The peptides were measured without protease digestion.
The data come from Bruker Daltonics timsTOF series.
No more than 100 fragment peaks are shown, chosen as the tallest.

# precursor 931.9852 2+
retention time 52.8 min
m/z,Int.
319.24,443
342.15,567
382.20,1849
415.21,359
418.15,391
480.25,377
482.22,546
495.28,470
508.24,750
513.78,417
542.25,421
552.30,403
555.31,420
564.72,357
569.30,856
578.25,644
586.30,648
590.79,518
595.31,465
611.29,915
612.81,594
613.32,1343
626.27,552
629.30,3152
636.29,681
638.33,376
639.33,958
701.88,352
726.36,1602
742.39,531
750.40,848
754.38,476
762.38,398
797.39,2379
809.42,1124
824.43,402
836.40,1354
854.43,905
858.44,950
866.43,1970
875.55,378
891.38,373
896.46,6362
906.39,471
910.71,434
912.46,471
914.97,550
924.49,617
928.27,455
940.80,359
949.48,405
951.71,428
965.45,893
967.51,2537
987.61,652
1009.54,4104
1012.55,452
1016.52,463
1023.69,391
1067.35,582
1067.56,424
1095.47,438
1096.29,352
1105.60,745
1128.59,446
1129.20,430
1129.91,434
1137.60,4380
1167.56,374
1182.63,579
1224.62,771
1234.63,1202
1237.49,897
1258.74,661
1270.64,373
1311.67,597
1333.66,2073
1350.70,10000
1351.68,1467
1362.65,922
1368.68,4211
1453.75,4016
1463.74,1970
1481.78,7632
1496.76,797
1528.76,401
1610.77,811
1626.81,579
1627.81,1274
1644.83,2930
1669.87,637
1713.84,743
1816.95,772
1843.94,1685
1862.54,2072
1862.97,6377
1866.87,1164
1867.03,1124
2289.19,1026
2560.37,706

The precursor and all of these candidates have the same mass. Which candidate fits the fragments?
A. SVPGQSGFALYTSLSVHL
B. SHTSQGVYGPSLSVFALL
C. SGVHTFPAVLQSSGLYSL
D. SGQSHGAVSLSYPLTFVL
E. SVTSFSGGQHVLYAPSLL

C.

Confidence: very high, 99%
Identified fragments:
m/z 382.20: y3
m/z 495.28: y4
m/z 552.30: y5
m/z 569.30: b11 2+
m/z 611.29: b6-H2O
m/z 612.81: b12 2+
m/z 629.30: b6
m/z 639.33: y6
m/z 726.36: b7
m/z 797.39: b8
m/z 836.40: y8-H2O
m/z 854.43: y8
m/z 866.43: b17 2+
m/z 896.46: b9
m/z 949.48: y9-H2O
m/z 967.51: y9
m/z 1009.54: b10
m/z 1137.60: b11
m/z 1224.62: b12
m/z 1311.67: b13
m/z 1350.70: b14-H2O
m/z 1351.68: b14-NH3
m/z 1368.68: b14
m/z 1463.74: b15-H2O
m/z 1481.78: b15
m/z 1626.81: b16-H2O
m/z 1627.81: b16-NH3
m/z 1644.83: b16
m/z 1713.84: b17-H2O
m/z 1862.97: precursor